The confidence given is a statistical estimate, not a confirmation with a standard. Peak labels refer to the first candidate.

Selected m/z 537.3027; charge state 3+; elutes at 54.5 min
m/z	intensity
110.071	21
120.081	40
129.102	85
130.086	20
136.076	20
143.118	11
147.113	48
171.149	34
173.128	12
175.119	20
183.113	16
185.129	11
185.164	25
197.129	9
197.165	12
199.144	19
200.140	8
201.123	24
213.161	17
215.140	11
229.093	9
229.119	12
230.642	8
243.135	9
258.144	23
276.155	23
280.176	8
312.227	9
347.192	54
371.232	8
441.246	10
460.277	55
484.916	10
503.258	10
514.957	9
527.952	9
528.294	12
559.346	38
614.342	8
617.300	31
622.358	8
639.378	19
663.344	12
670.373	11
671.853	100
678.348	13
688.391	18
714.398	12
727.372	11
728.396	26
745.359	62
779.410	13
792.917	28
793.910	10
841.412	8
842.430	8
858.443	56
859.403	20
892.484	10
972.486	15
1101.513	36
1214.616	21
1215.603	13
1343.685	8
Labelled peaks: 175.119: y1 +R | 503.258: y4 +AQE | 617.300: y5 +N | 745.359: y6 +Q | 858.443: y7 +L | 199.144: b2 +VV | 312.227: b3 +L | 639.378: b6 +VNN | 841.412: y7-NH3 | 622.358: b6-NH3 | 171.149: a2 | 441.246: int. LVNN
Possible sequences: {"VVLVNNILQNAQER": "confident, 99%"}
Modified residues: none
Monoisotopic mass: 1608.8948 Da
Explained intensity: 21%
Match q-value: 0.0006
Residues whose order the peaks leave open: V4-N6, A11-E13

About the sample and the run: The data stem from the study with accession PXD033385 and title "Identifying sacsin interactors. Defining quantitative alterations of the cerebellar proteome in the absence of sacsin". Species listed for the study: Homo sapiens and Mus musculus. Experimental condition: strain: C57BL/6; material: cerebellum; genotype: Sacs knockout; extract: whole tissue lysate (8 M urea); method: Orbitrap Exploris 480. Protein digestion was performed with trypsin. Peptide fragmentation: HCD.